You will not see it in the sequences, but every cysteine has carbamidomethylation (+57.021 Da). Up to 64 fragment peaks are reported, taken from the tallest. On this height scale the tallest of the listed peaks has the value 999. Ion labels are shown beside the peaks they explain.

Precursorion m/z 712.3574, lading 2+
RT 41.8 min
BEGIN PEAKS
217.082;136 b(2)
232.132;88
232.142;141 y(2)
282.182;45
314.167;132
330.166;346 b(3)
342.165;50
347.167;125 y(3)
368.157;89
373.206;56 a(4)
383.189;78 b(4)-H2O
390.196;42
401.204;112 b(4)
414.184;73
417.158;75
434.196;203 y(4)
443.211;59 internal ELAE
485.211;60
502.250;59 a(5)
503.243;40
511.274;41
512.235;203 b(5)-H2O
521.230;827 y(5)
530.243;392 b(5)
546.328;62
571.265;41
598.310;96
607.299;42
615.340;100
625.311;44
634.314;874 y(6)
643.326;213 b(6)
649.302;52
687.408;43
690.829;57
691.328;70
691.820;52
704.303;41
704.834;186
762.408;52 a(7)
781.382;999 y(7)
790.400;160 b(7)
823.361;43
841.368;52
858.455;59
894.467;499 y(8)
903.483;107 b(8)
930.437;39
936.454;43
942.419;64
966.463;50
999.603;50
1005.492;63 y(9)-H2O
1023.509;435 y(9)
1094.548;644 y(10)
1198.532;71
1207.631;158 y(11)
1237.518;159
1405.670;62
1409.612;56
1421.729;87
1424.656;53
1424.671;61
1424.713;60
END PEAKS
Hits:
- SELAELFLSSN[Deamidated]GR [99%]
PTMs: deamidation on N11
Calculated mass: 1422.6991 Da
Precursor mass error: +0.8 ppm
Bonds covered: 10 of 12
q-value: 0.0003
Protein: Conserved hypothetical membrane protein (CCNA_02260, A0A0H3C9Y9)
Observed mass: 1422.700 Da
Stretches of unproven order: S1-E2, G12-R13

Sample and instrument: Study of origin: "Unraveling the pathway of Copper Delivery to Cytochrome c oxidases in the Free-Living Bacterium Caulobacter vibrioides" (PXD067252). Organism of origin: Caulobacter vibrioides NA1000. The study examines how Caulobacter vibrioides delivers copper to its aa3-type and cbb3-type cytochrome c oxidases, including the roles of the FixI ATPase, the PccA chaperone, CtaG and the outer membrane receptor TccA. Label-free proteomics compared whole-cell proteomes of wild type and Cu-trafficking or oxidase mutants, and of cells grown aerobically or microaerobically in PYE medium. Sample details: strain: NA1000; material: whole cells. Protein digestion was performed with trypsin. For these measurements the instrument was timsTOF Pro.